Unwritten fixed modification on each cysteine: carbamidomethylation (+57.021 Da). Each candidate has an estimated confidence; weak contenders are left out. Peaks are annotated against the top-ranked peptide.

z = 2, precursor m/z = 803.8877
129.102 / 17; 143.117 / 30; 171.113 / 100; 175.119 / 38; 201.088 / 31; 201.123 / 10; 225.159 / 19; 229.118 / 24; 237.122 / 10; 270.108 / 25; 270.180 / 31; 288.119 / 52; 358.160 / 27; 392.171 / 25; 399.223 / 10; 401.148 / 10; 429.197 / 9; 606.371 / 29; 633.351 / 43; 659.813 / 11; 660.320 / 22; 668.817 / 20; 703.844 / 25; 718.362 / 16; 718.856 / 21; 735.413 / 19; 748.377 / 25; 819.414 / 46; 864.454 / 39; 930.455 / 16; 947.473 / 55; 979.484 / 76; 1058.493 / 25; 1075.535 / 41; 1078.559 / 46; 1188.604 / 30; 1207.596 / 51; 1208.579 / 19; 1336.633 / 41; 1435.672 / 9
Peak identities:
143.117: int(LG-CO)
171.113: int(LG)
175.119: y1
201.088: b2
270.108: b3-H2O
288.119: b3
392.171: y3
401.148: b4-H2O
633.351: y5
703.844: y12++
748.377: y6
819.414: y7
947.473: y8
1075.535: y9
Shortlist:
- AESMLQQADKLGCR: high, 99%
Formula: C64H111N21O23S2
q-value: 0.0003
From protein: Plastin-3 (PLS3, P13797)
Position in protein: 337-350
Observed mass: 1605.761 Da

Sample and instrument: Biological source: Homo sapiens. Sample conditions: run type: fraction series; material: kidney cortex biopsy, pooled; fraction: gel slice 11. Digested with trypsin. The instrument in this experiment was Q Exactive HF.